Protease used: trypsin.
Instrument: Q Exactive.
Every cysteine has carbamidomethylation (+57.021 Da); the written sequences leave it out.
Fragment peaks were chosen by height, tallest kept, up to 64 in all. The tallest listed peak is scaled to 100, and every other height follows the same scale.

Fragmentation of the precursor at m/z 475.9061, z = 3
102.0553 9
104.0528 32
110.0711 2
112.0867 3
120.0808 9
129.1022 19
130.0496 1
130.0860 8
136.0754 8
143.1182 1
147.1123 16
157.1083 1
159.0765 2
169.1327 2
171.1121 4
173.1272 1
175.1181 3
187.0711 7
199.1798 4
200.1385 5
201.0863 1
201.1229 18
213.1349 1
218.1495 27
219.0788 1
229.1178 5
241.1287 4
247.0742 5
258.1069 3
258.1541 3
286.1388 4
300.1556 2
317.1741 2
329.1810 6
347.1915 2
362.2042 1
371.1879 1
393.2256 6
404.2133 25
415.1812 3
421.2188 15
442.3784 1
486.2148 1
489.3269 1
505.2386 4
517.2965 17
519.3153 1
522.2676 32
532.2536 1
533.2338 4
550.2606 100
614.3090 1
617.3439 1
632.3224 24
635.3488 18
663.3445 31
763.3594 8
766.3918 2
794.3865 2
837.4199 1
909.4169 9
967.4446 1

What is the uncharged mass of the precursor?
By the relation M = (m/z − 1.00728) × 3, M is 1424.696 Da.

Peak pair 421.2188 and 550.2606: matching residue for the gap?
The match is glutamate (E): gap 129.0418, residue mass 129.0426.

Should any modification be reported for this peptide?
No.

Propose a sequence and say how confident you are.
RTYEIMDIGEAK
Estimated confidence: 99%
Could also be: -

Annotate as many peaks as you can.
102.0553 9 imm. E
104.0528 32 imm. M
110.0711 2 none
112.0867 3 imm. R-NH3
120.0808 9 none
129.1022 19 y1-H2O
130.0496 1 none
130.0860 8 y1-NH3
136.0754 8 imm. Y
143.1182 1 int IG-CO
147.1123 16 y1
157.1083 1 none
159.0765 2 int GE-CO
169.1327 2 none
171.1121 4 int IG
173.1272 1 none
175.1181 3 none
187.0711 7 int GE
199.1798 4 none
200.1385 5 y2-H2O
201.0863 1 int EA
201.1229 18 y2-NH3
213.1349 1 none
218.1495 27 y2
219.0788 1 int MD-CO
229.1178 5 int DI
241.1287 4 b2-NH3
247.0742 5 int MD
258.1069 3 int GEA
258.1541 3 b2
286.1388 4 int DIG
300.1556 2 int IGE
317.1741 2 none
329.1810 6 y3-H2O
347.1915 2 y3
362.2042 1 none
371.1879 1 none
393.2256 6 a3
404.2133 25 y4
415.1812 3 int DIGE
421.2188 15 b3
442.3784 1 none
486.2148 1 none
489.3269 1 none
505.2386 4 none
517.2965 17 y5
519.3153 1 none
522.2676 32 a4
532.2536 1 b4-H2O
533.2338 4 b4-NH3
550.2606 100 b4
614.3090 1 y6-H2O
617.3439 1 none
632.3224 24 y6
635.3488 18 a5
663.3445 31 b5
763.3594 8 y7
766.3918 2 a6
794.3865 2 b6
837.4199 1 none
909.4169 9 b7
967.4446 1 none

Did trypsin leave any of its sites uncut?
The enzyme failed to cut after R1, giving a count of 1.

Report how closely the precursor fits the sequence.
Error -0.3 ppm vs. calculated m/z 475.9063.